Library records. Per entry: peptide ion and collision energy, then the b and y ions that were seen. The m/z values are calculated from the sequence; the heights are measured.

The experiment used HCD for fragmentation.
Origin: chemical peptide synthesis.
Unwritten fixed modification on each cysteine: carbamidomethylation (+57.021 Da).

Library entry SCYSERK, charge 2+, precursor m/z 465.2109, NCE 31
147.113 4 y1
248.070 38 b2
303.214 8 y2
341.680 5 y5++
411.133 2 b3
421.695 26 y6++
432.257 6 y3
519.289 45 y4
682.352 100 y5
783.309 2 b6
842.383 4 y6

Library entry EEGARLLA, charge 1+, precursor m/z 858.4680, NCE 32
259.092 6 b2
316.114 13 b3
387.151 6 b4
472.324 11 y4
543.252 62 b5
543.361 6 y5
600.383 100 y6
656.336 19 b6
729.425 69 y7
769.420 35 b7

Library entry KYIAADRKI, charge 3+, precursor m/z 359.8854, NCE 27
132.102 3 y1
208.653 17 y3++
260.197 2 y2
292.166 3 b2
301.685 4 y5++
337.203 13 y6++
393.745 12 y7++
405.250 7 b3
416.298 8 y3
473.777 2 b8++
475.277 15 y8++
476.287 6 b4
531.325 16 y4
602.362 33 y5
662.351 1 b6
673.399 100 y6
786.483 8 y7
818.452 4 b7

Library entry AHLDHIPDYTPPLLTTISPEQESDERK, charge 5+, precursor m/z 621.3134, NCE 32
147.113 5 y1
209.103 19 b2
287.640 7 b5++
303.214 10 y2
317.661 4 y5++
322.187 5 b3
344.182 6 b6++
373.176 5 y9+++
382.183 2 y6++
388.521 1 b10+++
392.709 1 b7++
420.872 4 b11+++
432.257 28 y3
437.214 10 b4
446.212 5 y7++
450.222 12 b8++
453.223 2 b12+++
510.733 7 y8++
531.754 23 b9++
547.283 11 y4
559.260 100 y9++
562.295 2 b15+++
574.273 61 b5
582.278 95 b10++
602.776 99 y10++
630.804 31 b11++
634.315 22 y5
647.337 3 y17+++
659.318 35 y11++
679.330 23 b12++
687.357 55 b6
709.842 26 y12++
735.872 15 b13++
760.365 44 y13++
763.358 19 y6
792.414 3 b14++
816.907 12 y14++
842.938 1 b15++
891.417 15 y7
899.437 6 b8
921.976 1 y16++
970.502 2 y17++
1020.459 8 y8
1062.500 6 b9
1117.512 39 y9
1163.548 20 b10
1204.544 25 y10
1317.628 4 y11

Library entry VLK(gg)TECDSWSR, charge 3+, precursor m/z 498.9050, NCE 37
175.119 27 y1
213.160 14 b2
262.151 40 y2
268.135 1 y4++
405.664 1 y6++
448.230 48 y3
455.298 12 b3
535.262 100 y4
556.345 2 b4
641.778 4 y9++
650.289 56 y5
685.388 2 b5
810.320 51 y6
939.362 40 y7
1040.410 62 y8
1282.548 2 y9

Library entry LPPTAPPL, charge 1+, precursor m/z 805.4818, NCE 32
211.144 11 b2
229.155 17 y2
326.207 100 y3
409.245 3 b4
480.282 26 b5
577.334 4 b6
692.398 20 y7

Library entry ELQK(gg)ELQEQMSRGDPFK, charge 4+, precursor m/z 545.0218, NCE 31
147.113 28 y1
243.134 13 b2
294.181 8 y2
371.193 6 b3
391.234 100 y3
403.711 6 y7++
469.232 8 y8++
479.238 3 y12+++
533.261 18 y9++
597.782 55 y10++
602.965 8 y14+++
613.330 8 b4
645.651 4 y15+++
661.812 70 y11++
718.354 31 y12++
742.373 8 b5
782.875 14 y13++
1065.515 5 y9

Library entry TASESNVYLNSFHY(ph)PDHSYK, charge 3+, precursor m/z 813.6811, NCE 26
147.113 5 y1
173.092 85 b2
260.124 15 b3
389.167 6 b4
534.267 17 y4
737.793 6 y11++
746.347 8 y6
794.335 23 y12++
875.867 66 y13++
925.401 22 y14++
982.422 27 y15++
1025.938 47 y16++
1090.460 8 y17++
1133.976 100 y18++

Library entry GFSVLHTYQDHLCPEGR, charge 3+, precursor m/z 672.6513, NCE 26
175.119 2 y1
205.097 10 b2
232.140 18 y2
292.129 19 b3
366.179 1 y6++
391.198 10 b4
434.708 14 y7++
458.236 22 y4
492.222 2 y8++
504.282 5 b5
556.251 5 y9++
618.266 39 y5
637.783 16 y10++
641.341 11 b6
643.302 26 b11++
688.307 46 y11++
699.844 13 b12++
731.350 25 y6
742.388 2 b7
756.836 100 y12++
779.859 18 b13++
813.378 57 y13++
862.912 14 y14++
868.409 8 y7
892.907 18 b15++
906.428 35 y15++
983.436 4 y8
1148.537 7 b10